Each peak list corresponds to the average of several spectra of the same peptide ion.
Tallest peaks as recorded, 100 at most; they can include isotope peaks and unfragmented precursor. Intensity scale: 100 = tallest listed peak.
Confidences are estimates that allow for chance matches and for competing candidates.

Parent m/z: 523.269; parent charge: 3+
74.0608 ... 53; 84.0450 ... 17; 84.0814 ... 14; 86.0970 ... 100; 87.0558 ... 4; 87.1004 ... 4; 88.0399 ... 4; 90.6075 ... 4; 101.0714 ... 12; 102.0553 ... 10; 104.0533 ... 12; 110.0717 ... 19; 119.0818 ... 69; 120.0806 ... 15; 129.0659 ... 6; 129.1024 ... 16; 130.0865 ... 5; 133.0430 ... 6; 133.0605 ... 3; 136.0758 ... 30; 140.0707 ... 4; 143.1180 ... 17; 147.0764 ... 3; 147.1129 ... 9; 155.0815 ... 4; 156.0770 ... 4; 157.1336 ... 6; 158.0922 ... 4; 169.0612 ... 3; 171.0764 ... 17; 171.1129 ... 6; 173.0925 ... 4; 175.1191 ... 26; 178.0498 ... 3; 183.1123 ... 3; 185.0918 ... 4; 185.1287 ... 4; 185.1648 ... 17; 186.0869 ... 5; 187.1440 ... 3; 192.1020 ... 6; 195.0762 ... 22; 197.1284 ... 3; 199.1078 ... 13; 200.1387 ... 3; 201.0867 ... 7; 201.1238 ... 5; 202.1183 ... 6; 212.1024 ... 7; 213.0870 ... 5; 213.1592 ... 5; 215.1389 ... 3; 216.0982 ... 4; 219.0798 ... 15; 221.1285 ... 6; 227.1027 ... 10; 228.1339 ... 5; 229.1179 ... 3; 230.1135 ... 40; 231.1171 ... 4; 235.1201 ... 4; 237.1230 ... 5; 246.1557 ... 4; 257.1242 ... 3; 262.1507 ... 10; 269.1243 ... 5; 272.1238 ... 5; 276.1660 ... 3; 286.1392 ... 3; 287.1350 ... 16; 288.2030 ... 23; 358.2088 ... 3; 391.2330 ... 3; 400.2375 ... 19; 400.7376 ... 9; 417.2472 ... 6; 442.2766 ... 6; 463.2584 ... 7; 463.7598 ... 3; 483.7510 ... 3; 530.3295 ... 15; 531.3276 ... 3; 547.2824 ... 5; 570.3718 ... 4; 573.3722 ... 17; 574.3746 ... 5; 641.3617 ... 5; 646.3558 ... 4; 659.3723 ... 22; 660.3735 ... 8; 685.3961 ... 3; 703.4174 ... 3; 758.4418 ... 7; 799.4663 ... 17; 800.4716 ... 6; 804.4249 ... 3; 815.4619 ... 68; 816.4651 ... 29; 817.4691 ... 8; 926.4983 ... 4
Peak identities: 175.1191 y1, 288.2030 y2, 442.2766 y4, 570.3718 y5, 685.3961 y6, 158.0922 y1-NH3, 391.2330 y7-NH3²⁺, 237.1230 a2, 74.0608 Imm-T, 84.0814 Imm-K-NH3, 86.0970 Imm-L/I, 88.0399 Imm-D, 120.0806 Imm-F, 133.0430 Imm-C(cam), 136.0758 Imm-Y, 87.1004 Imm-L/I isotope
Possible identities:
1) YTC(+57.02)PTFIDKPGIR, 0.90
PTMs: carbamidomethylation on C3; Elemental formula: C71H110N18O20S; Explained intensity: 27%; Bond coverage: 5 of 12; Protein: DNA mismatch repair protein MutS (mutS, P23909); Taxon: Escherichia coli; Order taken from the database: Y1-I7, P10-G11

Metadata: Species sampled: Escherichia coli. Tandem mass spectra were obtained by HCD.